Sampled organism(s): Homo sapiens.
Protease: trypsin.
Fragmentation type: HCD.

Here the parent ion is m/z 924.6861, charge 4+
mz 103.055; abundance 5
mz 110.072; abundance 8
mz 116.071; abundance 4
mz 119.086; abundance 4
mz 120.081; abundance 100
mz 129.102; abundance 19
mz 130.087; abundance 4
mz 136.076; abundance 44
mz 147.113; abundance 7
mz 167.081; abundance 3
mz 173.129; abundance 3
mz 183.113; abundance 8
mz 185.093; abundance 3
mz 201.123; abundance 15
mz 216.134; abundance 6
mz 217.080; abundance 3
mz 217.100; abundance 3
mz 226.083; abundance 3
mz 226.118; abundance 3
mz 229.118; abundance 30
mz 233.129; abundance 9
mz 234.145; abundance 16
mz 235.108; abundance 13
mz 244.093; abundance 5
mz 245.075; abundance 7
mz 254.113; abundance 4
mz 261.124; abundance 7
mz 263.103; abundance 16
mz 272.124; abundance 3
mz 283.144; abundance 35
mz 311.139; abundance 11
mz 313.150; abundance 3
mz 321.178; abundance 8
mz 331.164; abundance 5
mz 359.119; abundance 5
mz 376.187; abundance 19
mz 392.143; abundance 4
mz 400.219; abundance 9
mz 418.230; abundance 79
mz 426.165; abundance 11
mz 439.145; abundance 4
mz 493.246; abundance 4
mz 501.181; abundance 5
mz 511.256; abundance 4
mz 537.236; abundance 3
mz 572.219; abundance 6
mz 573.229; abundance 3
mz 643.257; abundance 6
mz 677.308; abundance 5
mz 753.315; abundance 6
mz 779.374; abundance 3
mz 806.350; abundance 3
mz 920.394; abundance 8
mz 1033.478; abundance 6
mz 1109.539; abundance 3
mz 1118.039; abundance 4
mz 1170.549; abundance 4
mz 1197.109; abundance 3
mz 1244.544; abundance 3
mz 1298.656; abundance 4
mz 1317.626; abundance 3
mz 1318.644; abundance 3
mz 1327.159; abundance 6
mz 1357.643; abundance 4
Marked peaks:
110.072: Imm-H
120.081: Imm-F
129.102: y1-18
130.087: y1-17
136.076: Imm-Y
147.113: y1
167.081: int(PS-18)
185.093: int(PS)
201.123: a2
216.134: y2-18
226.083: int(EN-18)
229.118: b2
233.129: int(PY-28)
234.145: y2
235.108: int(DF-28)
244.093: int(EN)
245.075: int(DE)
254.113: int(PSS-18)
261.124: int(PY)
263.103: int(DF)
272.124: int(PSS)
283.144: int(FY-28)
311.139: int(FY)
321.178: y3
359.119: int(DEN)
376.187: b3
392.143: int(FDE)
400.219: y4-18
418.230: y4
426.165: int(DFY)
537.236: int(PYFE)
677.308: y7
779.374: y14-17(2+)
806.350: y8
920.394: y9
1033.478: y10
1170.549: y11
Peptide: IDFYFDENPYFENKVLSKEFHLNESGDPSSK
Reliability: 0.90
Formula: C169H239N39O55
Theoretical neutral mass: 3694.7104 Da
Explained intensity: 83%
Bond coverage: 11 of 30
Measured neutral mass: 3694.715 Da
Order not shown by the fragments: I1-D2, Y4-F20, S25-D27